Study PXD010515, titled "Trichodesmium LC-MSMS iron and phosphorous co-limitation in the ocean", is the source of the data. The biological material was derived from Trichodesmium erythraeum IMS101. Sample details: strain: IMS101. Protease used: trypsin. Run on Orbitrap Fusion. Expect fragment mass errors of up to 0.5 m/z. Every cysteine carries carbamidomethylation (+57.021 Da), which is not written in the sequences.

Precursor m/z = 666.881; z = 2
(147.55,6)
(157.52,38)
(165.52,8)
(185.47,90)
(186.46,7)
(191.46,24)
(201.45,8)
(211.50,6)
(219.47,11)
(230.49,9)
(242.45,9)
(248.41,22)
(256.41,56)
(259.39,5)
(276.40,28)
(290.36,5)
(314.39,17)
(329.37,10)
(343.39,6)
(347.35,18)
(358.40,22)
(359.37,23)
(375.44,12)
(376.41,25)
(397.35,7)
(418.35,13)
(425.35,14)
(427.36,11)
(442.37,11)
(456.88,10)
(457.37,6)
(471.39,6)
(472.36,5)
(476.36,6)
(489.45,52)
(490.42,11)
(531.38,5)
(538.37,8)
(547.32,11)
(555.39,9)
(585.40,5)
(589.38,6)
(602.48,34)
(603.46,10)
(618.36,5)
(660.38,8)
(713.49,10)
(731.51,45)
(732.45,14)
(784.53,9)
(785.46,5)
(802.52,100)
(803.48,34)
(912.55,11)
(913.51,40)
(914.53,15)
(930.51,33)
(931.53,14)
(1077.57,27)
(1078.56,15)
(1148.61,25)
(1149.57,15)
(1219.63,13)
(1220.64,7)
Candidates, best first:
1) IAAFQAEILQTK, 0.99
Elemental formula: C61H101N15O18
Theoretical neutral mass: 1331.7449 Da
Intensity explained: 67%
Organism: Trichodesmium erythraeum
Observed mass: 1331.747 Da
Order not fixed by the main ion series: E7-I8, T11-K12
Interpreted peaks: 157.52 a2, 185.47 b2, 248.41 y2, 256.41 b3, 358.40 y3-H2O, 359.37 y3-NH3, 375.44 a4, 376.41 y3, 471.39 y4-H2O, 489.45 y4, 490.42 y4 isotope, 531.38 b5, 602.48 y5 or b6, 713.49 b7-H2O or y6-H2O, 731.51 y6, 732.45 y6 isotope, 784.53 y7-H2O, 802.52 y7, 803.48 y7 isotope, 912.55 y8-H2O, 930.51 y8, 931.53 y8 isotope, 1077.57 y9, 1078.56 y9 isotope, 1148.61 y10, 1149.57 y10 isotope, 1219.63 y11, 1220.64 y11 isotope